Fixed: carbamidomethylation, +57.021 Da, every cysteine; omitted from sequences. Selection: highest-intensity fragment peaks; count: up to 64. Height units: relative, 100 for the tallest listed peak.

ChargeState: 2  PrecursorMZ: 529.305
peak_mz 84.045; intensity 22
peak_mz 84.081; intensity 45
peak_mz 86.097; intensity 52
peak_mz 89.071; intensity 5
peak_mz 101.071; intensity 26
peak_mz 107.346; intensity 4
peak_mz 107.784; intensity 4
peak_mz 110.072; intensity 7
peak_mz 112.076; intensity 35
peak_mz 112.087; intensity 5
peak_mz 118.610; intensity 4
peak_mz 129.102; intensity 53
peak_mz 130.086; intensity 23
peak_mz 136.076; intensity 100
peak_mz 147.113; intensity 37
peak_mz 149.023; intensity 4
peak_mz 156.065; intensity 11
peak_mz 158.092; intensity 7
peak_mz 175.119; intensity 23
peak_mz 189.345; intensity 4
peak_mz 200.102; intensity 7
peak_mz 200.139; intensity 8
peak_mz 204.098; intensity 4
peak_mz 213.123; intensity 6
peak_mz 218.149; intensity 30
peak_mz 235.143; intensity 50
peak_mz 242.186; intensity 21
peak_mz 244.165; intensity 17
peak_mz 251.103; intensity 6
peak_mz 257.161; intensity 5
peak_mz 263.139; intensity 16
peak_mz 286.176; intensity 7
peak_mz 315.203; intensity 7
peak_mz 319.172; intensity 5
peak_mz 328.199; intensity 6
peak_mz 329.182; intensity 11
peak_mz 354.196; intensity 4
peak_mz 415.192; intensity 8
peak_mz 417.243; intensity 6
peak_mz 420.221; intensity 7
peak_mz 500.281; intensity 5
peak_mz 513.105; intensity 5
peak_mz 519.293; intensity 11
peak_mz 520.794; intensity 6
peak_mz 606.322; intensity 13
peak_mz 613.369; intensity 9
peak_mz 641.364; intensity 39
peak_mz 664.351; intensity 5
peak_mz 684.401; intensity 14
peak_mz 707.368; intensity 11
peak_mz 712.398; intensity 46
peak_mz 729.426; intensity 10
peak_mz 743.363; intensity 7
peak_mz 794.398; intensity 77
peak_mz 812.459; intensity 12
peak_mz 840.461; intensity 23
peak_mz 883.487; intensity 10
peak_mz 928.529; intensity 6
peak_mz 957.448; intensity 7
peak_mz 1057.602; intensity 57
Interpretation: REEILAQAK (prob. 99%)
Molecular formula: C45H80N14O15; Calculated mass: 1056.5928 Da; Bond coverage: 5 of 8; Protein match: Myosin-9 (Myh9, Q62812); Organism: Rattus norvegicus; Neutral mass: 1056.595 Da
Annotated peaks:
peak_mz 84.045; intensity 22; label imm. E-H2O
peak_mz 84.081; intensity 45; label imm. K-NH3
peak_mz 86.097; intensity 52; label imm. L/I
peak_mz 89.071; intensity 5; label ?
peak_mz 101.071; intensity 26; label imm. Q
peak_mz 107.346; intensity 4; label ?
peak_mz 107.784; intensity 4; label ?
peak_mz 110.072; intensity 7; label ?
peak_mz 112.076; intensity 35; label ?
peak_mz 112.087; intensity 5; label imm. R-NH3
peak_mz 118.610; intensity 4; label ?
peak_mz 129.102; intensity 53; label y1-H2O
peak_mz 130.086; intensity 23; label y1-NH3
peak_mz 136.076; intensity 100; label ?
peak_mz 147.113; intensity 37; label y1
peak_mz 149.023; intensity 4; label ?
peak_mz 156.065; intensity 11; label ?
peak_mz 158.092; intensity 7; label ?
peak_mz 175.119; intensity 23; label ?
peak_mz 189.345; intensity 4; label ?
peak_mz 200.102; intensity 7; label ?
peak_mz 200.139; intensity 8; label y2-H2O
peak_mz 204.098; intensity 4; label ?
peak_mz 213.123; intensity 6; label ?
peak_mz 218.149; intensity 30; label y2
peak_mz 235.143; intensity 50; label ?
peak_mz 242.186; intensity 21; label ?
peak_mz 244.165; intensity 17; label ?
peak_mz 251.103; intensity 6; label ?
peak_mz 257.161; intensity 5; label ?
peak_mz 263.139; intensity 16; label ?
peak_mz 286.176; intensity 7; label ?
peak_mz 315.203; intensity 7; label ?
peak_mz 319.172; intensity 5; label ?
peak_mz 328.199; intensity 6; label y3-H2O
peak_mz 329.182; intensity 11; label y3-NH3
peak_mz 354.196; intensity 4; label ?
peak_mz 415.192; intensity 8; label b3
peak_mz 417.243; intensity 6; label y4
peak_mz 420.221; intensity 7; label ?
peak_mz 500.281; intensity 5; label ?
peak_mz 513.105; intensity 5; label ?
peak_mz 519.293; intensity 11; label ?
peak_mz 520.794; intensity 6; label precursor-NH3^2+
peak_mz 606.322; intensity 13; label ?
peak_mz 613.369; intensity 9; label a5
peak_mz 641.364; intensity 39; label b5
peak_mz 664.351; intensity 5; label ?
peak_mz 684.401; intensity 14; label a6
peak_mz 707.368; intensity 11; label ?
peak_mz 712.398; intensity 46; label b6
peak_mz 729.426; intensity 10; label ?
peak_mz 743.363; intensity 7; label ?
peak_mz 794.398; intensity 77; label ?
peak_mz 812.459; intensity 12; label a7
peak_mz 840.461; intensity 23; label b7
peak_mz 883.487; intensity 10; label y8-H2O
peak_mz 928.529; intensity 6; label ?
peak_mz 957.448; intensity 7; label ?
peak_mz 1057.602; intensity 57; label precursor

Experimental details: The sample analysed here came from Rattus norvegicus. The sample: material: bone marrow mesenchymal stem cells (lysate); pull-down: IgG control; extract: immunoprecipitate. The peptides result from digestion with trypsin. Which instrument? Q Exactive. The peak lists were processed by MaxQuant, which moves fragments of known charge to their 1+ m/z.